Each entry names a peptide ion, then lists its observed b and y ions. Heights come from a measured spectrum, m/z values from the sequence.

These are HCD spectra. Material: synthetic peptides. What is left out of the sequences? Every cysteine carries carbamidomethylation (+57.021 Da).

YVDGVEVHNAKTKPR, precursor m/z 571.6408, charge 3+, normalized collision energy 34
175.119(2) <y1>
263.139(13) <b2>
272.172(9) <y2>
315.208(1) <y5^2+>
350.727(1) <y6^2+>
378.166(4) <b3>
400.267(4) <y3>
407.748(2) <y7^2+>
435.187(1) <b4>
476.278(21) <y8^2+>
501.314(7) <y4>
525.812(15) <y9^2+>
534.256(1) <b5>
590.333(17) <y10^2+>
629.409(7) <y5>
639.867(6) <y11^2+>
663.298(1) <b6>
668.378(34) <y12^2+>
700.446(9) <y6>
725.892(100) <y13^2+>
775.426(15) <y14^2+>
814.489(18) <y7>
951.548(19) <y8>
1050.617(4) <y9>
1179.659(4) <y10>

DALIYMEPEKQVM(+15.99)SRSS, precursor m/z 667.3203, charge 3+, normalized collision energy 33
106.050(4) <y1>
187.071(56) <b2>
193.082(2) <y2>
300.155(100) <b3>
349.183(3) <y3>
413.239(13) <b4>
436.215(8) <y4>
469.740(11) <y8^2+>
534.261(5) <y9^2+>
576.303(3) <b5>
582.788(94) <y10^2+>
647.309(19) <y11^2+>
682.319(13) <y6>
712.829(31) <y12^2+>
794.361(92) <y13^2+>
810.377(16) <y7>
850.903(36) <y14^2+>
907.445(7) <y15^2+>
938.472(8) <y8>
1067.515(3) <y9>
1164.568(27) <y10>
1293.610(4) <y11>

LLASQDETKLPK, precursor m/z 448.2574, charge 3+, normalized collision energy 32
147.113(24) <y1>
227.175(35) <b2>
244.166(100) <y2>
298.213(3) <b3>
357.250(21) <y3>
479.764(12) <y8^2+>
485.345(5) <y4>
523.280(51) <y9^2+>
550.303(11) <b10^2+>
558.798(62) <y10^2+>
586.392(13) <y5>
615.340(19) <y11^2+>
830.462(43) <y7>
958.520(11) <y8>
986.515(4) <b9>
1045.552(8) <y9>

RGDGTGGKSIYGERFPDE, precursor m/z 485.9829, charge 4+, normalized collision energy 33
148.060(100) <y1>
214.130(3) <b2>
263.087(6) <y2>
329.157(25) <b3>
360.140(15) <y3>
365.186(8) <b8^2+>
386.178(23) <b4>
408.702(60) <b9^2+>
465.244(36) <b10^2+>
478.908(75) <b14^3+>
487.226(11) <b5>
527.930(20) <b15^3+>
544.247(14) <b6>
546.775(3) <b11^2+>
560.281(2) <b16^3+>
575.286(2) <b12^2+>
598.624(26) <b17^3+>
601.269(48) <b7>
663.310(9) <y5>
717.858(5) <b14^2+>
729.364(27) <b8>
792.352(5) <y6>
816.396(6) <b9>
849.374(24) <y7>
1012.437(2) <y8>

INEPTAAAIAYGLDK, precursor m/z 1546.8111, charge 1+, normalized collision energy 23
595.309(33) <y5>
666.346(100) <y6>
697.352(16) <b7>
768.389(44) <b8>
779.430(44) <y7>
850.467(37) <y8>
881.473(52) <b9>
921.504(22) <y9>
952.510(71) <b10>
1115.573(88) <b11>
1172.595(31) <b12>
1190.642(93) <y12>
1285.679(47) <b13>
1319.684(27) <y13>
1400.706(59) <b14>

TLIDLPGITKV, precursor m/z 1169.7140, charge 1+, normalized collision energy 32
215.139(16) <b2>
246.181(5) <y2>
328.223(4) <b3>
347.229(11) <y3>
443.250(37) <b4>
460.313(3) <y4>
517.334(2) <y5>
556.334(11) <b5>
614.387(100) <y6>
653.387(2) <b6>
710.408(11) <b7>
727.471(26) <y7>
823.492(7) <b8>
842.498(6) <y8>
924.540(2) <b9>
955.582(3) <y9>
1052.635(1) <b10>
1068.666(1) <y10>